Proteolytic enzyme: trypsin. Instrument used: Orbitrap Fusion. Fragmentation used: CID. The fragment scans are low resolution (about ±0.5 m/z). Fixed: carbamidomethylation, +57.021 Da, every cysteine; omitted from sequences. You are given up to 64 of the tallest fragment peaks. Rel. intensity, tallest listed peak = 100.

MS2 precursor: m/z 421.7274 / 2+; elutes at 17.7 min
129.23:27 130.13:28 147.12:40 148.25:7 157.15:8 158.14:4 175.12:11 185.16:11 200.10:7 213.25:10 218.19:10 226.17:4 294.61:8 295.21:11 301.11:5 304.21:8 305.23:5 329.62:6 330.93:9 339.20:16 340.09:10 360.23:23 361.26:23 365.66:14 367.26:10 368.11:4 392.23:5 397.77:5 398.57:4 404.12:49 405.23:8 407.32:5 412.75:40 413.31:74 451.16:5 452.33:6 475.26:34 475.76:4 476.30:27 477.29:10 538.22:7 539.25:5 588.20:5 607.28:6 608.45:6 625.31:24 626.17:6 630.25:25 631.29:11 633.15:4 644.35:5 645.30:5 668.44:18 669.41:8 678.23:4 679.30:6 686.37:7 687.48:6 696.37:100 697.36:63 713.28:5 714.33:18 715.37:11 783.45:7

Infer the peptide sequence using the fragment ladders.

From precursor m/z 421.7274 and charge 2+, the neutral mass comes to 841.440 Da.

For the y series, read from the C-terminus and start from water plus a proton (19.018):
y1 147.12: +128.10 = K/Q
y2 218.19: +71.07 = A
y4 392.23: +174.04 = tentatively S + S
y6 686.37: +294.14 = a gap (could be F + F, or F + M(+15.99), or M + Y, or M(+15.99) + M(+15.99), in either order)
From the last y ion to the intact peptide (MH+): 156.08 = R

Reading the b ions from the N-terminus, with a proton (1.007) as the start:
b2 304.21: +303.20 = a gap (could be F + R, or M(+15.99) + R, in either order)
b3 451.16: +146.95 = F
b4 538.22: +87.06 = S
b5 625.31: +87.09 = S
b6 696.37: +71.06 = A
Step from the final b ion to the whole peptide (MH+ - H2O): 128.07 = K/Q

Between the cleavages of b 304.21 and y 686.37, by the precursor mass: 147.13 = F

We match the spectrum to RFFSSAK, calculated mass 841.445 Da. The ladders do not distinguish K from Q.

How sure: 0.99
Peaks accounted for: 147.12 y1 | 218.19 y2 | 392.23 y4 | 686.37 y6 | 304.21 b2 | 451.16 b3 | 538.22 b4 | 625.31 b5 | 696.37 b6 | 130.13 y1-NH3 | 200.10 y2-H2O | 607.28 b5-H2O | 678.23 b6-H2O | 679.30 b6-NH3 | 129.23 a1 or y1-H2O | 668.44 y6-H2O or a6 | 412.75 precursor-H2O++ | 626.17 b5 isotope